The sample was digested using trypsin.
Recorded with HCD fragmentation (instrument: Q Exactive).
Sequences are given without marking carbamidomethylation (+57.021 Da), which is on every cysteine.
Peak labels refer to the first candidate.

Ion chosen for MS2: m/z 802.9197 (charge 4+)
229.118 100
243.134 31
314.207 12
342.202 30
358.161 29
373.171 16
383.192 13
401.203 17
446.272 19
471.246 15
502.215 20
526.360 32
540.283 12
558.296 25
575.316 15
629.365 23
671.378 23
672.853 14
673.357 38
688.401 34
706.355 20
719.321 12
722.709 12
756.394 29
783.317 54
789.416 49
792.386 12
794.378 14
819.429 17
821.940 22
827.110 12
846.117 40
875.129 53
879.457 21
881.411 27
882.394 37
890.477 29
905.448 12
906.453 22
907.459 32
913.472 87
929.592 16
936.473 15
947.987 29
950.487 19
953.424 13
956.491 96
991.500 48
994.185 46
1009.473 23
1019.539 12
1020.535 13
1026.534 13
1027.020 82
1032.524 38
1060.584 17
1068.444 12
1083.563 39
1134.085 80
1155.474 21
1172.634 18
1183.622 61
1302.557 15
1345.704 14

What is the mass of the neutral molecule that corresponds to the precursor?
3207.650 Da. Working: subtract the proton mass 1.00728 from the m/z, then multiply by 4.

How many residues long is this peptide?
A total of 31 residues.

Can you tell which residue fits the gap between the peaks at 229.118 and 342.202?
The residue mass of leucine or isoleucine (L/I) is 113.084, which matches the gap of 113.084.

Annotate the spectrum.
446.272 (y4), 575.316 (y5 +E), 688.401 (y6 +I), 629.365 (y11^2+), 821.940 (y16^2+), 879.457 (y17^2+ +D), 947.987 (y18^2+ +H), 991.500 (y19^2+ +S), 1027.020 (y20^2+ +A), 1083.563 (y21^2+ +I), 722.709 (y21^3+), 1134.085 (y22^2+ +T), 756.394 (y22^3+), 1183.622 (y23^2+ +V), 789.416 (y23^3+), 827.110 (y24^3+ +I), 846.117 (y25^3+ +G), 875.129 (y26^3+ +S), 913.472 (y27^3+ +D), 956.491 (y28^3+ +E), 994.185 (y29^3+ +I), 1032.524 (y30^3+ +D), 229.118 (b2 +ID), 342.202 (b3 +I), 471.246 (b4 +E), 671.378 (y6-17), 314.207 (a3), 243.134 (internal IE), 358.161 (internal DIE), 373.171 (internal DSGI), 401.203 (internal EGLT)

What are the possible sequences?
IDIEDSGIVTIASHDGAAADEAQKIIEGLTR
Estimated probability: 90%
Probable co-eluting peptide: NPSPPAVEPLLGLLQSDGNAYVR, charge 3, m/z 803.09; its peaks: 792.386 (b8), 794.378 (y7), 881.411 (y8), 1009.473 (y9), 1172.634 (b12)